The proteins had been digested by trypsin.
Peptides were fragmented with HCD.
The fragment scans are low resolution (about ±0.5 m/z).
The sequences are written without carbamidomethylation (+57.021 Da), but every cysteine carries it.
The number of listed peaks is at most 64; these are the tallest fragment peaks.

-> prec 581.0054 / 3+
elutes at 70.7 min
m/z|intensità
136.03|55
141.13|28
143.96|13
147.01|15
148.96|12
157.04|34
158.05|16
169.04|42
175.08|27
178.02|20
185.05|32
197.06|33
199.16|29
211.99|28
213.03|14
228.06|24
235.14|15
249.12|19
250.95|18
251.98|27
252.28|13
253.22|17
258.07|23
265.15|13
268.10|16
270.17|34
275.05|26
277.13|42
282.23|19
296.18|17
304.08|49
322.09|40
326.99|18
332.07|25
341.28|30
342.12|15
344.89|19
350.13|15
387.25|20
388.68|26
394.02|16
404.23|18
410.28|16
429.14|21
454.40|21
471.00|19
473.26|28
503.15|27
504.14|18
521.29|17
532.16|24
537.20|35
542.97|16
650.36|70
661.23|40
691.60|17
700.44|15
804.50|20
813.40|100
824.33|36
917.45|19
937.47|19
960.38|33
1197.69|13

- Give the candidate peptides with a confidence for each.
  PALKPLALLYEQAASR
Estimated confidence: 0.99

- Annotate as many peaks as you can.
  136.03 imm(Y), 169.04 b2, 661.23 y6, 824.33 y7, 157.04 y1-H2O, 141.13 a2, 175.08 y1, 532.16 y5, 804.50 b8, 917.45 b9, 937.47 y8, 282.23 b3, 404.23 y4, 410.28 b4

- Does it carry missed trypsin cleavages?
  No site was missed.

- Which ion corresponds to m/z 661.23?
  The signal at m/z 661.23 is annotated y6: the last 6 residues (EQAASR), charge 1+.

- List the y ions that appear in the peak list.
  y1, y4, y5, y6, y7 and y8.

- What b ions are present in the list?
  b2, b3, b4, b8 and b9.